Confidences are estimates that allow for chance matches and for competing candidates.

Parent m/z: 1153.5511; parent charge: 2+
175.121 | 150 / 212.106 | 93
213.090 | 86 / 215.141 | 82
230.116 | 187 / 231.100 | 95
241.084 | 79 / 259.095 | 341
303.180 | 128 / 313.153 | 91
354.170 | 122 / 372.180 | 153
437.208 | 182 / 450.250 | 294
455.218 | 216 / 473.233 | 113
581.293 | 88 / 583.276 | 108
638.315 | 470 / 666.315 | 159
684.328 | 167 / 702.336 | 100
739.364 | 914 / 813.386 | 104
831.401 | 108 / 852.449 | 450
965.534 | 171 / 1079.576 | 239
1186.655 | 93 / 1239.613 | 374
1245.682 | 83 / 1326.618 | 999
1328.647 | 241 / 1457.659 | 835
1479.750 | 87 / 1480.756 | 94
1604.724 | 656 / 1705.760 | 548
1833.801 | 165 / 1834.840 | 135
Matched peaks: y1 +R (175.121), y2 +Q (303.180), y3 +F (450.250), y4 +M (581.293), y5 +G (638.315), y6 +T (739.364), y7 +I (852.449), y8 +L (965.534), y9 +N (1079.576), y10 +C(cam) (1239.613), b2 +EE (259.095), b3 +L (372.180), b4 +T (473.233), b6 +QT (702.336), b2-H2O (241.084), b3-H2O (354.170), b4-H2O (455.218), b5-H2O (583.276), b6-H2O (684.328), b7-H2O (831.401), a2 (231.100), internal-TQ-H2O (212.106), internal-LT (215.141), internal-TQ (230.116)
Potential peptides:
1. EELTQTFMSC(cam)NLITGMFQR 99%
Modifications: carbamidomethylation on C10
Formula: C98H156N26O32S3
Explained intensity: 54%
Cleavages seen: 14 of 18
Termini: one end was not made by the enzyme
Order not shown by the fragments: Q5-T6, F7-S9

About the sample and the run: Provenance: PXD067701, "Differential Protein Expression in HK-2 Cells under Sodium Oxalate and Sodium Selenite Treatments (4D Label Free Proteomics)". The biological material was derived from Homo sapiens. Conditions of this sample: strain: HK-2; material: cells. Digestion: trypsin. Spectra were recorded on Q Exactive using HCD fragmentation.